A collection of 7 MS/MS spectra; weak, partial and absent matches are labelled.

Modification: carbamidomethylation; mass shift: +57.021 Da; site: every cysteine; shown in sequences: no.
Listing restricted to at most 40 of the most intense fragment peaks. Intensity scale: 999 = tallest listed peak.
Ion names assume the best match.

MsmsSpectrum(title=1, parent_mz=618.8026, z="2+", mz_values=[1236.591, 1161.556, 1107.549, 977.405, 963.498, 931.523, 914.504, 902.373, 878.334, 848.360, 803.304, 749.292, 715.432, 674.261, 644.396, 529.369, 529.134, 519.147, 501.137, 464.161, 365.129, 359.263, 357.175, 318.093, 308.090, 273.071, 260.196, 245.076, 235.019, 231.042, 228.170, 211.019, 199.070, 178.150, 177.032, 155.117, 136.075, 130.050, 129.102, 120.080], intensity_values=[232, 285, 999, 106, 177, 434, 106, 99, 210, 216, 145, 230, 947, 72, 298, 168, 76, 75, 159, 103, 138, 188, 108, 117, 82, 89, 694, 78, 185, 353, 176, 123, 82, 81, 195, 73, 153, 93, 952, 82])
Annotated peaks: none made
Candidate sequences: unidentified

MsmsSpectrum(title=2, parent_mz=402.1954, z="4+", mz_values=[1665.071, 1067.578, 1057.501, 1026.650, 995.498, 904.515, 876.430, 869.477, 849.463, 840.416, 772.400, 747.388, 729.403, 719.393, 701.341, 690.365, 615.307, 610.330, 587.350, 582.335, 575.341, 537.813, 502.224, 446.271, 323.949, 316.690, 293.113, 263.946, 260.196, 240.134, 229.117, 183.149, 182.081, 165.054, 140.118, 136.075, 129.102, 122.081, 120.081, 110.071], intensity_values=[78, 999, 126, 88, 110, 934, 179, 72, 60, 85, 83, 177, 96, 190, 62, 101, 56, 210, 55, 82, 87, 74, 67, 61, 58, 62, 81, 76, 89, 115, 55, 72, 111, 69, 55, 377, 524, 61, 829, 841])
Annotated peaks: none made
Candidate sequences: unassigned

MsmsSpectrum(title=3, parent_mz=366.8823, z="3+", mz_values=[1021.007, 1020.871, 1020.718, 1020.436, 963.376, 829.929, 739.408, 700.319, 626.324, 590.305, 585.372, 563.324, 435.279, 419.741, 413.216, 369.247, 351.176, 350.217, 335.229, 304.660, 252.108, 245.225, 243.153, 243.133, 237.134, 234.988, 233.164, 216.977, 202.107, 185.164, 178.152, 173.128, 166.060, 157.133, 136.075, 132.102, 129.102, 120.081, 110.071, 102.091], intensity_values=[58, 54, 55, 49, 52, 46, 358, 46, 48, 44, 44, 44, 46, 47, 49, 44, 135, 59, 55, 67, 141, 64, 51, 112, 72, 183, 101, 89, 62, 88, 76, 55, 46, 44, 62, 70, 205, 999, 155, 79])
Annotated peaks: none made
Candidate sequences: unassigned

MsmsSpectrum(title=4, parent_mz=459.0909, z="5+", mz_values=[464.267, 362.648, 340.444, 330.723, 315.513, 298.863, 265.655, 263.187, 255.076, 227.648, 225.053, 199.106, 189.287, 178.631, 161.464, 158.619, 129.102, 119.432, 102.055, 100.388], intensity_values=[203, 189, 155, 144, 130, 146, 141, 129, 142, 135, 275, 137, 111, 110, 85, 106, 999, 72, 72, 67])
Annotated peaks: none made
Candidate sequences: unknown

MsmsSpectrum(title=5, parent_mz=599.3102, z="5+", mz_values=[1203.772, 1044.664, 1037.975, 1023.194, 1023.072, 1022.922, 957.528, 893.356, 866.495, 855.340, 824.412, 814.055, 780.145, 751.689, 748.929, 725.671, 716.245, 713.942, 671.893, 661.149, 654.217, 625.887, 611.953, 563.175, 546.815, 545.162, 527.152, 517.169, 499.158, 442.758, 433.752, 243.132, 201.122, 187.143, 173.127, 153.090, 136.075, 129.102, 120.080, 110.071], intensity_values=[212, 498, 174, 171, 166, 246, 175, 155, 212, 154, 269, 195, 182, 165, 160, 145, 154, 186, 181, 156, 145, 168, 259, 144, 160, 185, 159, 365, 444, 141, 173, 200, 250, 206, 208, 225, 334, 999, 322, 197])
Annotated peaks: none made
Candidate sequences: unassigned

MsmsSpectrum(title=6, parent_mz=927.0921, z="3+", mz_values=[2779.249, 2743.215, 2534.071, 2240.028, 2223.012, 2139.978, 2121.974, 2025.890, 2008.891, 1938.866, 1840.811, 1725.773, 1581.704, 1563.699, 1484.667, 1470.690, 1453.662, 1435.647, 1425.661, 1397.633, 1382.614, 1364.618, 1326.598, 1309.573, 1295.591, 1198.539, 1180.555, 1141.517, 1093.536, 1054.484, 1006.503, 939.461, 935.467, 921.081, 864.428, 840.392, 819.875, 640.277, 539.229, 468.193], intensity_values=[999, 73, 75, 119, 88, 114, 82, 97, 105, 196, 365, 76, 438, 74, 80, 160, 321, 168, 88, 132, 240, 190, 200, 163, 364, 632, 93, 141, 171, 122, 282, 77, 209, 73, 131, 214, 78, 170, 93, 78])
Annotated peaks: none made
Candidate sequences: unidentified

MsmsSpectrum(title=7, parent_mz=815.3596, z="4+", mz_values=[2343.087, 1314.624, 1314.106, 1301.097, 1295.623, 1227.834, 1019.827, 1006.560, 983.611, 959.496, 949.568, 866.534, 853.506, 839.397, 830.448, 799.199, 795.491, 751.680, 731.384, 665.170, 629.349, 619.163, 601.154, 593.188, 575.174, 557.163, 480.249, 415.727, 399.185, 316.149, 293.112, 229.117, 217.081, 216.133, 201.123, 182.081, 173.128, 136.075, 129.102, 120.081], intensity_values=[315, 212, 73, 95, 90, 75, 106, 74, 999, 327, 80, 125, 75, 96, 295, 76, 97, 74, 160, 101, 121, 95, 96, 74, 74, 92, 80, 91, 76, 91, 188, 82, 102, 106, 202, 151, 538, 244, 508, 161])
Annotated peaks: none made
Candidate sequences: no reliable match

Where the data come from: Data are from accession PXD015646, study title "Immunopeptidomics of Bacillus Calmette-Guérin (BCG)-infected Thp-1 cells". The peptides were not produced by a protease digestion step. The instrument in this experiment was Orbitrap Fusion Lumos.